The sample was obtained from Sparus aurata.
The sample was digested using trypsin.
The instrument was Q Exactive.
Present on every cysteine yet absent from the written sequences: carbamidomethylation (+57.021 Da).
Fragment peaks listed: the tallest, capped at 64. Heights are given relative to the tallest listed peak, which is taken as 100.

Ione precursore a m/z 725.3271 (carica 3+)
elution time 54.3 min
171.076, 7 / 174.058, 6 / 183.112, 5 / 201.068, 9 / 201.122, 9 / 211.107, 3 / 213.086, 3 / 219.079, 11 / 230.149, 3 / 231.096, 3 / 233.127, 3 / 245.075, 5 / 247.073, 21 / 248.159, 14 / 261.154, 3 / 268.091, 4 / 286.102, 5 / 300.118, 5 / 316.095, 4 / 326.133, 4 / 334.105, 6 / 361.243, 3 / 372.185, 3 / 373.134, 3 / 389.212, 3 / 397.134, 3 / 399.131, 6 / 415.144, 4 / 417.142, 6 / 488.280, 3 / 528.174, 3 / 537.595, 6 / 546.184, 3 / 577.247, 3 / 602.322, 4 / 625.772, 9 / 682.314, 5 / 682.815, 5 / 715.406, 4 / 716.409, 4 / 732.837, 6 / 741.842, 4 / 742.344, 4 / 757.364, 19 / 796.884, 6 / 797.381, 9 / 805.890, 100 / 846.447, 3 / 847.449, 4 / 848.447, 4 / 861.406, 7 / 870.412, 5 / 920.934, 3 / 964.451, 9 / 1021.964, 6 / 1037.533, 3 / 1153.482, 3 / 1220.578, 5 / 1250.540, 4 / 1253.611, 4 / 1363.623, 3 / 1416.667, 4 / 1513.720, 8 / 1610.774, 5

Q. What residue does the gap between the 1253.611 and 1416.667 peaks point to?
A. The two peaks differ by 163.056; this matches tyrosine (Y), residue mass 163.063.

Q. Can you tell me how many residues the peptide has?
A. 18 residues.

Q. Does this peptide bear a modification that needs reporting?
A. Modifications to report: none.

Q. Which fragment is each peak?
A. y2 at 248.16 | y3 at 361.24 | y8 at 1037.53 | y10 at 1253.61 | y11 at 1416.67 | y12 at 1513.72 | y12 2+ at 757.36 | y13 at 1610.77 | y13 2+ at 805.89 | y14 2+ at 870.41 | y15 2+ at 920.93 | y16 2+ at 964.45 | y17 2+ at 1021.96 | b2 at 247.07 | b3 at 334.11 | y2-H2O at 230.15 | y13-H2O 2+ at 796.88 | y13-NH3 2+ at 797.38 | y14-H2O 2+ at 861.41 | b3-H2O at 316.10 | b4-H2O at 417.14 | b5-H2O at 546.18 | a2 at 219.08 | internal TE-H2O at 213.09 | internal TE at 231.10

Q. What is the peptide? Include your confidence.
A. MDSTEPPYSENRYNEITK
Confidence in the match: secure, 99%
Apparently also in the isolation window: EVDEQMLNVQNK, charge 2, m/z 723.85; its peaks: y2 at 261.15 | y3 at 389.21 | y4 at 488.28 | y5 at 602.32 | y6 at 715.41 | y7 at 846.45